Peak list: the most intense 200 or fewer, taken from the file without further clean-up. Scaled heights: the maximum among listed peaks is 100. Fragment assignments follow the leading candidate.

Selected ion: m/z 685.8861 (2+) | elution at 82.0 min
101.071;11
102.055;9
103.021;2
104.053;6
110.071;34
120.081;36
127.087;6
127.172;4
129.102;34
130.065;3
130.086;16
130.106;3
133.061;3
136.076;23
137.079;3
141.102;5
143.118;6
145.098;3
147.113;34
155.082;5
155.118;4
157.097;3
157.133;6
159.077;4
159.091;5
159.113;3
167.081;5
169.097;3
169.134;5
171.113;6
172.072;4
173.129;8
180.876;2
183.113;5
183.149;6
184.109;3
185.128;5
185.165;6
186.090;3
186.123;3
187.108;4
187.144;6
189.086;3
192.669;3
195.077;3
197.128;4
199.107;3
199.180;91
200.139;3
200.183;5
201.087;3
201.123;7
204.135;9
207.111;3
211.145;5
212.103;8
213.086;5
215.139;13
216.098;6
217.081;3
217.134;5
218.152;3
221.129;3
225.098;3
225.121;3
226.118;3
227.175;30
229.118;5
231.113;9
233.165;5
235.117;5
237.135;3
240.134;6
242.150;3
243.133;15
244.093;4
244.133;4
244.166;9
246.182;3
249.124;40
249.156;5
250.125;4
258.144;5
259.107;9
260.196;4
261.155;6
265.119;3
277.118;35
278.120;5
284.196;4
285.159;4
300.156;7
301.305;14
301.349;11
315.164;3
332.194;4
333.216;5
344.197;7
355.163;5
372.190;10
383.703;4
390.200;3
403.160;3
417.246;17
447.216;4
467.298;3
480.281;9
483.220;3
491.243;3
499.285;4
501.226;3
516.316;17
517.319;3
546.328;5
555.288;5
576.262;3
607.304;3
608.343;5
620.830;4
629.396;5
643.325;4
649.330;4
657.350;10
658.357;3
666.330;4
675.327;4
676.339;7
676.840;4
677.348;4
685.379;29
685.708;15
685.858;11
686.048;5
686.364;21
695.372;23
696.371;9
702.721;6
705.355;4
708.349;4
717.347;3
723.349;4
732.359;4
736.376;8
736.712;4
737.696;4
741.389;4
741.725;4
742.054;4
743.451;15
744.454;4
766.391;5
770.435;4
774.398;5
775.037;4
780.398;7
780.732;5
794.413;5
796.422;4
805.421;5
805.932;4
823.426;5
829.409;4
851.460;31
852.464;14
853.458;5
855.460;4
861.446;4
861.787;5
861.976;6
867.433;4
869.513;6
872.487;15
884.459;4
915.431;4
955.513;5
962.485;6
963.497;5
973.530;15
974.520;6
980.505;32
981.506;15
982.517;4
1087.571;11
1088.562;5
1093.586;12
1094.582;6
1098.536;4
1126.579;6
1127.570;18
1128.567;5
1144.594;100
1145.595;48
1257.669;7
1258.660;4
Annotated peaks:
m/z 417.246: y3
m/z 516.316: y4
m/z 629.396: y5
m/z 743.451: y6
m/z 872.487: y7
m/z 973.530: y8
m/z 1087.571: y9
m/z 1144.594: y10
m/z 1257.669: y11
m/z 227.175: b2
m/z 284.196: b3
m/z 499.285: b5
m/z 855.460: b8
m/z 243.133: y2-H2O
m/z 955.513: y8-H2O
m/z 1126.579: y10-H2O
m/z 1127.570: y10-NH3
m/z 620.830: y11-NH3^2
m/z 1093.586: b10-NH3
m/z 199.180: a2
m/z 102.055: imm(E)
m/z 200.183: a2 iso1
m/z 517.319: y4 iso1
m/z 744.454: y6 iso1
m/z 1094.582: b10-NH3 iso1
m/z 1128.567: y10-NH3 iso1
m/z 1145.595: y10 iso1
Putative peptide: IIGNTENLVREL, confident, 99%
Theoretical neutral mass: 1369.7565 Da; Backbone bonds with an ion: 9 of 11; Organism: Mus musculus; Observed mass: 1369.758 Da; Specificity: one end was not made by the enzyme

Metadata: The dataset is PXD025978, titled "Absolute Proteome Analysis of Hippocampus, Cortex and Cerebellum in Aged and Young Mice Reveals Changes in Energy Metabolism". The sample under study is from Mus musculus. Experimental condition: strain: C57BL/10J; extract: SDS lysate, MED FASP LysC and trypsin digest. Digestion was done with trypsin. The peptide ions were fragmented by HCD; the mass spectrometer was Q Exactive HF.